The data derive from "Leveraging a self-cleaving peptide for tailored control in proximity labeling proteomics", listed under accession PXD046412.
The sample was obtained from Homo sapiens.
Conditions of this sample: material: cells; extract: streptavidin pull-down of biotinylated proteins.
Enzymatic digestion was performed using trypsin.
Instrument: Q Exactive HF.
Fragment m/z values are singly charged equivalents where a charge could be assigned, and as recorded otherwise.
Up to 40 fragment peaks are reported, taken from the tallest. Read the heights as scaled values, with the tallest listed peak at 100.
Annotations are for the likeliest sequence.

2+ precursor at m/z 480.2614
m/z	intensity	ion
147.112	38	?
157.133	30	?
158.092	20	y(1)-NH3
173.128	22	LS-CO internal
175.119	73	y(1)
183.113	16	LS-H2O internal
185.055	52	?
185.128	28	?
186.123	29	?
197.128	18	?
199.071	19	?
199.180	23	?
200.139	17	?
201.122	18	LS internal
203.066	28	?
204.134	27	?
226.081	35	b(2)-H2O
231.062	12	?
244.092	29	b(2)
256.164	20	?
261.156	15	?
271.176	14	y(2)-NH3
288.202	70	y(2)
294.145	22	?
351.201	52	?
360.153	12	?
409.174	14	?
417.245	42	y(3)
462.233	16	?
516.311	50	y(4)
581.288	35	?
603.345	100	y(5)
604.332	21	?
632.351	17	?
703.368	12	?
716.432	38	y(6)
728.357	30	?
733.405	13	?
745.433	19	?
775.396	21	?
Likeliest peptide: ENLSVEIR
Assignment confidence: 99%
Not ruled out: -
Theoretical neutral mass: 958.5084 Da | Explained intensity: 45% | Cleavages seen: 6 of 7 | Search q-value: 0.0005 | Protein match: Centromere protein F (CENPF, P49454) | Taxon: Homo sapiens | Residues the ladder does not order: E1-N2